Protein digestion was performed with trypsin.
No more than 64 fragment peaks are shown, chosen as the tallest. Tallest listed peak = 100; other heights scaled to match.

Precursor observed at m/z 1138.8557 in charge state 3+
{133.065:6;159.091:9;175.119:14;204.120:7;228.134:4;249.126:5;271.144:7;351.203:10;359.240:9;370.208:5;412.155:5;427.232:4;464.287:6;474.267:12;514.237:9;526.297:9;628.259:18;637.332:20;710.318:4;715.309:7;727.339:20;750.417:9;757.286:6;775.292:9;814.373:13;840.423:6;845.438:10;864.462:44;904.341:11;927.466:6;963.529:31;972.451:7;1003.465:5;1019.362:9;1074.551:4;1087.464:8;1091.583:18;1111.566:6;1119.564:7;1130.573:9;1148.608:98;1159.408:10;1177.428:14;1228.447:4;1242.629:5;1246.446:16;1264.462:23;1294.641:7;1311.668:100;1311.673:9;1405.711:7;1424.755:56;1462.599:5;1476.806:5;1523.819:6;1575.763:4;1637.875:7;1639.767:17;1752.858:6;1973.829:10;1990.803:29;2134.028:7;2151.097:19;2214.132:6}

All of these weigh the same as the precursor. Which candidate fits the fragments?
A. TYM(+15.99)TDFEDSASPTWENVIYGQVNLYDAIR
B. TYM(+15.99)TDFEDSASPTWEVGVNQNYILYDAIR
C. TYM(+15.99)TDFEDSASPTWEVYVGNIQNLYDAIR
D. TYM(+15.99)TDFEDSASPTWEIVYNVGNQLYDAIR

Final answer: A, TYM(+15.99)TDFEDSASPTWENVIYGQVNLYDAIR.

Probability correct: 99%
Peaks accounted for:
y11	1311.67
y10	1148.61
y12	1424.76
y7	864.46
y8	963.53
b17	1990.80
b11	1264.46
int PTWENV	727.34
y5	637.33
y18	2151.10
y9	1091.58
b11-H2O	1246.45
y1	175.12
b10	1177.43
y4	474.27
b7	904.34
b10-H2O	1159.41
y6	750.42
y3	359.24
b8	1019.36
immonium W	159.09
b6	775.29
y19(2+)	1119.56
y11-NH3	1294.64
y14	1637.88
y13	1523.82
b6-H2O	757.29
b3	412.16
y9-NH3	1074.55
int QV	228.13